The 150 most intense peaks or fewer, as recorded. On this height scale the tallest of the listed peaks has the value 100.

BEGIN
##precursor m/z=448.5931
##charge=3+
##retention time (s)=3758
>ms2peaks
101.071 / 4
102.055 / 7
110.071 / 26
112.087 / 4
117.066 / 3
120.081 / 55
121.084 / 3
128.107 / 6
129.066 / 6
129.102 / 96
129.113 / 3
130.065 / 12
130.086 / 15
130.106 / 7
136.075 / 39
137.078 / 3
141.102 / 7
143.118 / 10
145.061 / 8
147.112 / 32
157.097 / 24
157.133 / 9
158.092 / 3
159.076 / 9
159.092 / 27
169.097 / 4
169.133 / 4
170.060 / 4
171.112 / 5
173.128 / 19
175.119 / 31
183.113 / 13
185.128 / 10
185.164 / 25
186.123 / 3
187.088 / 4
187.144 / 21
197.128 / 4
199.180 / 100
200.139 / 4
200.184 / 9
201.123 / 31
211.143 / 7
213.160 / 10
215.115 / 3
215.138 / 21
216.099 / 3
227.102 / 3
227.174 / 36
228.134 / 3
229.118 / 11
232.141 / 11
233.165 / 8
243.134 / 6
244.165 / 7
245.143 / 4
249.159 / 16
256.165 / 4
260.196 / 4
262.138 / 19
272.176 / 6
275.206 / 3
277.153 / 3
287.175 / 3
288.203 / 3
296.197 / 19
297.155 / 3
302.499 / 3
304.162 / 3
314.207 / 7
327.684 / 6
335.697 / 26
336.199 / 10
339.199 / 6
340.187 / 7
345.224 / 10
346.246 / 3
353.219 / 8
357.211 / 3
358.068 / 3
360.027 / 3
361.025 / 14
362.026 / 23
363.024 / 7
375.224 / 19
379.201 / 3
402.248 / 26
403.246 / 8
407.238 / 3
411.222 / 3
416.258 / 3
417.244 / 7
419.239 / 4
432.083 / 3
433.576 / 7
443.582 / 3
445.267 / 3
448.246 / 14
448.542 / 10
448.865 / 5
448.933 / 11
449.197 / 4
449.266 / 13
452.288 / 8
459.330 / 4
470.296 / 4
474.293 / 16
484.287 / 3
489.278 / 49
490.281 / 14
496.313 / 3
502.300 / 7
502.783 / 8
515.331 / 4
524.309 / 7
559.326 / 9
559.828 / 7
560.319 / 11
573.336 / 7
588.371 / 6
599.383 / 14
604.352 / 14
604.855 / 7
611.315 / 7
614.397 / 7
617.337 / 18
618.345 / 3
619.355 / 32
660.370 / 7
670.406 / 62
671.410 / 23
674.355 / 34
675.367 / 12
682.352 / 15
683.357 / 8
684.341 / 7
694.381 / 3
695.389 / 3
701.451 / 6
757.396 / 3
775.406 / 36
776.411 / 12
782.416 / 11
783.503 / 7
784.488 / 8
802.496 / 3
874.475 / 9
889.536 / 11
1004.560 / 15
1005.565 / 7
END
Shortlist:
* GVVTLVTGGASGLGR: confident
Formula: C57H102N18O19; Calculated mass: 1342.7569 Da; Share of listed intensity explained: 31%; Protein match: 3-hydroxyacyl-CoA dehydrogenase type-2 (100114736, A0A7M7G9I7); Residues: 4-18; Residues whose order the peaks leave open: G1-V2
Peak identities: 112.09 (imm R-NH3), 129.10 (a2), 129.11 (imm R), 157.10 (b2), 158.09 (y1-NH3), 175.12 (y1), 215.12 (y2-NH3), 216.10 (internal TGG), 228.13 (internal GLG), 232.14 (y2), 245.14 (y5^2), 256.17 (b3), 296.20 (internal VTL-H2O), 314.21 (internal VTL), 339.20 (b4-H2O), 345.22 (y3), 357.21 (b4), 379.20 (y9-H2O^2), 402.25 (y4), 452.29 (b5-H2O), 470.30 (b5), 489.28 (y5), 490.28 (y5 13C), 560.32 (y6), 617.34 (y7), 618.35 (y7 13C), 670.41 (b7), 671.41 (b7 13C), 674.36 (y8), 757.40 (y9-H2O), 775.41 (y9), 776.41 (y9 13C), 874.48 (y10)

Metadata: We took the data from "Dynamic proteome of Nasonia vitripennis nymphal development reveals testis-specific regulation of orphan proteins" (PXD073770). Species sampled: Nasonia vitripennis. The peptides result from digestion with trypsin. Measurements were performed with Q Exactive HF as the instrument.